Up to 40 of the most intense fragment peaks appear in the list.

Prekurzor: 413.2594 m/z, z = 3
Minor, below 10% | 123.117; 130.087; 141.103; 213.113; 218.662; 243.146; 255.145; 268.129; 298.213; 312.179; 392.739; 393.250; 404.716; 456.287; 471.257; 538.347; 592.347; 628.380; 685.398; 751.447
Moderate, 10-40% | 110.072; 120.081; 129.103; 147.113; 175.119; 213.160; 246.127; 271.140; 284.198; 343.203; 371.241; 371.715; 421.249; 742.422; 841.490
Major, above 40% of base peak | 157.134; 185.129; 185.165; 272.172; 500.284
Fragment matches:
185.165,a2
185.129,LA internal
500.284,y4
272.172,y2
157.134,LA-CO internal
742.422,y5
213.160,b2
371.241,y3
175.119,y1
841.490,y6
284.198,b3
421.249,y6++
371.715,y5++
298.213,LAL internal
255.145,y2-NH3
471.257,VK[+114.0429]E internal
Proposed peptides:
* VLALVK[+114.0429]EVPR: very high, 99%
Molecular formula: C56H100N16O15
Calculated monoisotopic mass: 1236.7554 Da
Precursor error: +0.8 ppm
Share of listed intensity explained: 69%
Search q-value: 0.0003
From protein: Phosphoinositide 3-kinase regulatory subunit 4 (PIK3R4, Q99570)
Measured neutral mass: 1236.756 Da
Order not fixed by the main ion series: V1-L2

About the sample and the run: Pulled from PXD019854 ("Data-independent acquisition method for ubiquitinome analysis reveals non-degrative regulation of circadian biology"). Source species: Homo sapiens. Sample conditions: strain: U2OS; material: cells; treatment: MG132 (proteasome inhibitor); dose: 10 µM; time: 4 h; medium: DMEM with 10% fetal bovine serum; extract: diGly (K-ε-GG) antibody enrichment; fraction: pool P2. Digest: trypsin. Data were collected with HCD fragmentation on Q Exactive.